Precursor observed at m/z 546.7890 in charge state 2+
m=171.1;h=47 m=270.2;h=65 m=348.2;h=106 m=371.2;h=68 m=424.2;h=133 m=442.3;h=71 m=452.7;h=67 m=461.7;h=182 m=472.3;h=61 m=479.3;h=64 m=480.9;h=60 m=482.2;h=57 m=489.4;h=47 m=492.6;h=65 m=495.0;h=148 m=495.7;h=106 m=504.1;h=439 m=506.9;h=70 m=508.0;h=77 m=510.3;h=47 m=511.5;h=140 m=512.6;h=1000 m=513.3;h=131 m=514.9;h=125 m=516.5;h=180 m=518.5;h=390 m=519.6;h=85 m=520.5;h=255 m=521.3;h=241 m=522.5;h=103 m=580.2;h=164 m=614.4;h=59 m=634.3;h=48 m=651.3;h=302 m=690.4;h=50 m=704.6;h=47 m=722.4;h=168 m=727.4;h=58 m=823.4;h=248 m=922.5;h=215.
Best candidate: AVVTAATMSNK
Assignment confidence: 0.99
Next best: -
Mass error: -1.0 ppm | Matched intensity: 38% | Bonds covered: 8 of 10 | Measured neutral mass: 1091.563 Da | Residues the ladder does not order: S9-K11
Fragment ions: 171.1: b2, 270.2: b3, 348.2: y3, 371.2: b4, 424.2: b5-H2O, 442.3: b5, 461.7: y9^2, 479.3: y4, 511.5: y10^2, 513.3: b6, 580.2: y5, 614.4: b7, 634.3: y6-NH3, 651.3: y6, 722.4: y7, 727.4: b8-H2O, 823.4: y8, 922.5: y9

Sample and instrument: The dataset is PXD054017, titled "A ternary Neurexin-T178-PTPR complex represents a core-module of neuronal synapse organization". Organisms in this study: Mus musculus and Rattus norvegicus. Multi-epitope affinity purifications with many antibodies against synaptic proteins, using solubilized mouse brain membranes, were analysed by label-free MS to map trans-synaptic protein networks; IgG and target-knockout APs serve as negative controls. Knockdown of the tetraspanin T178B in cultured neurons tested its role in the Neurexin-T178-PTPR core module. Conditions of this sample: material: brain membrane fraction; genotype: HA-CBLN1 knock-in; treatment: affinity purification with anti-HA-CBLN1; method: Orbitrap Elite, CID top10. Cleavage enzyme: trypsin. Expect fragment mass errors of up to 0.5 m/z.